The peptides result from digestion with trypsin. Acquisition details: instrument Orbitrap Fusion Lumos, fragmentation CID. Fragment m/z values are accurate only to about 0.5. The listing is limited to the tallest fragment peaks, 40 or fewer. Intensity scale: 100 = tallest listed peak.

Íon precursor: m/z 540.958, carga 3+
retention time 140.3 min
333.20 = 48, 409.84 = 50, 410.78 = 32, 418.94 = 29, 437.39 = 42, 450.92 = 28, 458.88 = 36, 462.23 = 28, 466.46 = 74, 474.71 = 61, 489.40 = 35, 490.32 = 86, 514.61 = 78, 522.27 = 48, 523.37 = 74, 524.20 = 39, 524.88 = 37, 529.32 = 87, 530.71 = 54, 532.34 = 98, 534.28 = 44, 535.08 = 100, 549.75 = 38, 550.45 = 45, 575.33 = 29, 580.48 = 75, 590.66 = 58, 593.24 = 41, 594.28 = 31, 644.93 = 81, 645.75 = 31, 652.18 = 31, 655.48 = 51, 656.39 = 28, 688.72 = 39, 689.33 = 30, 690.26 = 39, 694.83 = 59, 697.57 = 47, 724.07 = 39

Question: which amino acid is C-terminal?
Arginine, i.e. R.

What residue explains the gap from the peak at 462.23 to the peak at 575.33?
Difference 113.10, in line with leucine or isoleucine (L/I) (residue mass 113.08).

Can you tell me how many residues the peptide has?
Residues: 13.

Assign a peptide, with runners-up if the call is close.
[+229.1629]-SSSVVELDLEGTR, 0.99

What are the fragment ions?
y3 (333.20), y4 (462.23), y5 (575.33), y6 (690.26), b5 (689.33), b6(2+) (409.84), b7(2+) (466.46), b9(2+) (580.48), b10(2+) (644.93), b12(2+) (724.07), precursor-18(3+) (535.08)